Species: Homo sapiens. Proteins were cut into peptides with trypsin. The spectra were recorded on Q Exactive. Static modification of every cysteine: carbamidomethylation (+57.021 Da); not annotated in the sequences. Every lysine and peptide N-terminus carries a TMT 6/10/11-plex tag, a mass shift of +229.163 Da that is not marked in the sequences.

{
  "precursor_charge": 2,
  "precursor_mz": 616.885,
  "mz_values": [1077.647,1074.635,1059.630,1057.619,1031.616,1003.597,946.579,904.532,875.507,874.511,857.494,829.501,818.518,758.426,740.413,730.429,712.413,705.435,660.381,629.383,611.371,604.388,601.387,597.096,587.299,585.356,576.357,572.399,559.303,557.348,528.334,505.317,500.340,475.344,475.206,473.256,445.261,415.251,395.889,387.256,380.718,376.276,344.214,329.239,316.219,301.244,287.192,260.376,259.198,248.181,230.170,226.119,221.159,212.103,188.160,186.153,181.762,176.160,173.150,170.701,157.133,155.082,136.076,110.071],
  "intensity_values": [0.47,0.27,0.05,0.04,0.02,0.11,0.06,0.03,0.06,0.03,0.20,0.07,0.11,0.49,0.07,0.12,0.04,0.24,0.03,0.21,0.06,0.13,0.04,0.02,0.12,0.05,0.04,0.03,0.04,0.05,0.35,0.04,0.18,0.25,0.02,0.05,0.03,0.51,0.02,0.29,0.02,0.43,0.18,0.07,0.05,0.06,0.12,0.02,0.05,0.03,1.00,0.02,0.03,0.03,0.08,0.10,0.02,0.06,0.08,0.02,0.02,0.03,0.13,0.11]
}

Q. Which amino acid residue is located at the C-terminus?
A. K, that is, lysine.

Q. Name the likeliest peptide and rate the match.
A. {"GGAITEVK": "99%"}

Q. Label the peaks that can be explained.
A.
- 230.17: whole tag
- 415.25: b3+
- 758.43: b6+
- 376.28: y1+
- 528.33: b4+
- 387.26: a3+
- 475.34: y2+
- 705.44: y4+
- 629.38: b5+
- 857.49: b7+
- 500.34: a4+
- 344.21: b2+
- 604.39: y3+
- 287.19: b1+
- 730.43: a6+
- 818.52: y5+
- 829.50: a7+
- 740.41: b6-H2O+
- 946.58: y7+
- 611.37: b5-H2O+
- 316.22: a2+
- 259.20: a1+
- 601.39: a5+

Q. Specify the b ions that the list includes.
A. b1, b2, b3, b4, b5, b6 and b7.

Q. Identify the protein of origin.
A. Ubiquitin-like modifier-activating enzyme 7 (UBA7, P41226), residues 250 to 257.